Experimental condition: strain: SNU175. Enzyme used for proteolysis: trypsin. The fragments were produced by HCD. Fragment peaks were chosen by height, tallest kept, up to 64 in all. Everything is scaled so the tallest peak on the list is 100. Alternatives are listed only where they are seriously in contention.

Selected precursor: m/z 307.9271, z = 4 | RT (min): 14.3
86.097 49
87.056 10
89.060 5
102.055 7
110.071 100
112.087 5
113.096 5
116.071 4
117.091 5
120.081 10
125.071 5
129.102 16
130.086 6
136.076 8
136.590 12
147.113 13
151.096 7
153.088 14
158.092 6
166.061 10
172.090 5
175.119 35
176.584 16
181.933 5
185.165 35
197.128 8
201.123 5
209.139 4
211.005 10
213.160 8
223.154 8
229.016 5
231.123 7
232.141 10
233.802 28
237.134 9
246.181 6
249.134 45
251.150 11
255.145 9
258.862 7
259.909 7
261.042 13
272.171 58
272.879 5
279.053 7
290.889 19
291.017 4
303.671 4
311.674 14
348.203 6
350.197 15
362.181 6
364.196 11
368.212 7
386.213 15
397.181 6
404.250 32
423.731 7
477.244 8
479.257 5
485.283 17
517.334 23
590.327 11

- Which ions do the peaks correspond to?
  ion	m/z
immonium L/I	86.10
immonium N	87.06
immonium E	102.06
immonium H	110.07
immonium R-17	112.09
b2-17^2	125.07
y2^2	136.59
y1-17	158.09
y1	175.12
internal-HV-28	209.14
internal-LH-28	223.15
internal-HV	237.13
b2-17	249.13
internal-LH	251.15
y2-17	255.15
y2	272.17
precursor-17^4	303.67
y5^2	311.67
b3-17	348.20
b6-17^2	364.20
y3	386.21
y7-18^2	423.73
b4-17	477.24
internal-HVEL	479.26
y4	485.28
b5-17	590.33

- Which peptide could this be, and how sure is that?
  KHVELHVNPR
Chance of being right: 0.99

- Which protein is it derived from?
  RE1-silencing transcription factor (REST, Q13127), residues 378 to 387.

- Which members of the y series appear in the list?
  y1, y2, y3, y4 and y5.